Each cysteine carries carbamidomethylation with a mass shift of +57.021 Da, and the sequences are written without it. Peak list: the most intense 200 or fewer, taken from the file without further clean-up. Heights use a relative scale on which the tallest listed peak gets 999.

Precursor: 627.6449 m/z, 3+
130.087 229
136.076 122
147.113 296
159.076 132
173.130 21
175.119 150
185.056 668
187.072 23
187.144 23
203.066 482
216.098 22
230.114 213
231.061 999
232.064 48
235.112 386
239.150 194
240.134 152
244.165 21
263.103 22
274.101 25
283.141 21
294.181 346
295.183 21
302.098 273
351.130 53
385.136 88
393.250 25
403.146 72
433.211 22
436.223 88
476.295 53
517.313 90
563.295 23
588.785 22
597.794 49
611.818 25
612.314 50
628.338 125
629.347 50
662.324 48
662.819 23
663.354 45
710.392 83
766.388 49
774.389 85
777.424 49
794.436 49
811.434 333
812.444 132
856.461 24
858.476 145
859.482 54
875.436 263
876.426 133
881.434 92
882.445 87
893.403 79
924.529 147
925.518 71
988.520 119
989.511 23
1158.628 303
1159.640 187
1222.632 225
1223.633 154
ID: DDATQKPHLTSFM(+15.99)VFK
Conf.: 0.99
Modifications: oxidation on M13
Precursor error: -0.5 ppm
Matched intensity: 62%
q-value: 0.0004
Neutral mass: 1879.913 Da
Peak assignments: b2 231.06, a2 203.07, y2 294.18, y7-64 811.43, y10-64 1158.63, y1 147.11, b3 302.10, y7 875.44, y1-17 130.09, y10 1222.63, int(TQ) 230.11, y10-64 M+1 1159.64, y10 M+1 1223.63, int(DA-28) 159.08, y7-64 M+1 812.44, y8 988.52, b4-18 385.14, y6 774.39, y6-64 710.39, b8 893.40, b4 403.15, int(KPHL) 476.30, b11^2 597.79, b2 M+1 232.06, b12-18^2 662.32, y10^2 611.82, a3 274.10, y3 393.25, int(DA) 187.07, y9^2 563.30, b11-18^2 588.79, y2 M+1 295.18

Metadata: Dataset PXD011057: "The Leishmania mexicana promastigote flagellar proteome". The sample derives from Leishmania mexicana MHOM/GT/2001/U1103. The study defines the protein composition of the Leishmania mexicana promastigote flagellum. Promastigotes were deflagellated by calcium shock and mechanical shearing; isolated flagella and deflagellated cell bodies were each split into detergent-soluble and detergent-insoluble fractions, and the four fractions were compared by label-free spectral index quantitation (SINQ) to find proteins enriched in each. Calcium shock and shearing, sucrose gradient centrifugation, 1% octylglucoside soluble/insoluble split; SDS-PAGE lanes cut into eight gel slices, TCEP/iodoacetamide, PNGase F deglycosylation, trypsin digestion, C18 desalting; Ultimate 3000 RSLCnano coupled to Q Exactive Orbitrap. Recorded for this sample: run type: fraction series; time: promastigote stage; material: deflagellated cell bodies; extract: detergent-soluble (1% octylglucoside supernatant); fraction: gel slice 3. Proteolysis was carried out with trypsin. MS instrument: Q Exactive.